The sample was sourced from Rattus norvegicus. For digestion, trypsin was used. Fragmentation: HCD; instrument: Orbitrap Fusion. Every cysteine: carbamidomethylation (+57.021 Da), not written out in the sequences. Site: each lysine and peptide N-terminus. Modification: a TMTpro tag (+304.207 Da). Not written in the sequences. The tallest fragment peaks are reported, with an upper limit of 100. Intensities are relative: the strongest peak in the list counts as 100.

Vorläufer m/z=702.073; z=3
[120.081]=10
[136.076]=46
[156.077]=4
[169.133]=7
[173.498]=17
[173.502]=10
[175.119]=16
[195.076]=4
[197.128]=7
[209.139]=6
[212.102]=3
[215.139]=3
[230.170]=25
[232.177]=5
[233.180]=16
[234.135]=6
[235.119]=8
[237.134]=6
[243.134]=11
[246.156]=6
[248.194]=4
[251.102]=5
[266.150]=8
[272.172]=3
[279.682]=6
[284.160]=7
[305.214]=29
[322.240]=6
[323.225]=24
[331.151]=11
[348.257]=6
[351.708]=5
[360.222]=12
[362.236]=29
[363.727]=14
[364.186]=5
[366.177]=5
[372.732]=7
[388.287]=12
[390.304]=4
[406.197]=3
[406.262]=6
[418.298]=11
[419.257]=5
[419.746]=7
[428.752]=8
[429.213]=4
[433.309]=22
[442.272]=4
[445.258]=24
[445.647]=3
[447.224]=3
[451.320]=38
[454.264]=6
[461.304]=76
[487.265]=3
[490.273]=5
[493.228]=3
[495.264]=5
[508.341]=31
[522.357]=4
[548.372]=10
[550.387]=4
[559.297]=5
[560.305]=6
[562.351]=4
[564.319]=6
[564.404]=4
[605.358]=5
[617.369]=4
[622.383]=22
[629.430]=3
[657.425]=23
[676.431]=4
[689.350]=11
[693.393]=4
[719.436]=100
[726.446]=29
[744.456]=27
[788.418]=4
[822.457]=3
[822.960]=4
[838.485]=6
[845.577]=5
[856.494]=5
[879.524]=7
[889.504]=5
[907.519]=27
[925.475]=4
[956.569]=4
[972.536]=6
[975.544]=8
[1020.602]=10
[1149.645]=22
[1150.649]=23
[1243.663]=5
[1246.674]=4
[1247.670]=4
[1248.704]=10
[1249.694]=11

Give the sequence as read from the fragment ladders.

Precursor neutral mass is 2103.197 Da (m/z 702.073, charge state 3+).

Reading the y ions from the C-terminus, with water plus a proton (19.018) as the start:
y1 451.320: +432.302 = K(+304.21)
y2 508.341: +57.021 = G
y3 622.383: +114.042 = N
y4 719.436: +97.053 = P
y5 856.494: +137.058 = H
Gap between the last y ion and the whole peptide (MH+): 1247.71 = unidentified residues

Reading the b ions from the N-terminus, with a proton (1.007) as the start:
b1 362.236: +361.229 = G with the terminal +304.21
b2 461.304: +99.068 = V
b4 657.425: +196.121 = a gap that could be P + V
b5 744.456: +87.031 = S
b6 907.519: +163.063 = Y
b7 1020.602: +113.083 = L/I
b8 1149.645: +129.043 = E
b9 1248.704: +99.059 = V

So far the sequence reads GV{196.121}SYLEVHPNGK, with masses in place of the unread parts. Each L may be isoleucine.

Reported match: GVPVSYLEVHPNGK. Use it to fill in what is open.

PV weighs 196.121, for the gap of 196.121.
The peptide's calculated mass is 2103.197 Da.

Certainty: near certain
Fragment matches:
imm. Y 136.076
internal VP-CO 169.133
internal VP 197.128
internal VH-CO 209.139
internal PN 212.102
internal LE-CO 215.139
internal HP 235.119
internal VH 237.134
internal LE 243.134
internal SY 251.102
internal PVS-H2O 266.150
internal PVS 284.160
cleaved tag 305.214
y4-NH3++ 351.708
y4++ 360.222
b1 362.236
internal SYL 364.186
internal EVH 366.177
internal YLE 406.197
y5++ 428.752
a2 433.309
internal PVSY 447.224
y1 451.320
b2 461.304
internal SYLE 493.228
y2 508.341
internal PVSYL 560.305
y3-NH3 605.358
y3 622.383
a4 629.430
b4 657.425
internal PVSYLE 689.350
b10++ 693.393
y4 719.436
b5-H2O 726.446
b5 744.456
y12++ 822.457
y12++ isotope 822.960
y5 856.494
a6 879.524
b6-H2O 889.504
b6 907.519
b7 1020.602
b8 1149.645
b8 isotope 1150.649
b9 1248.704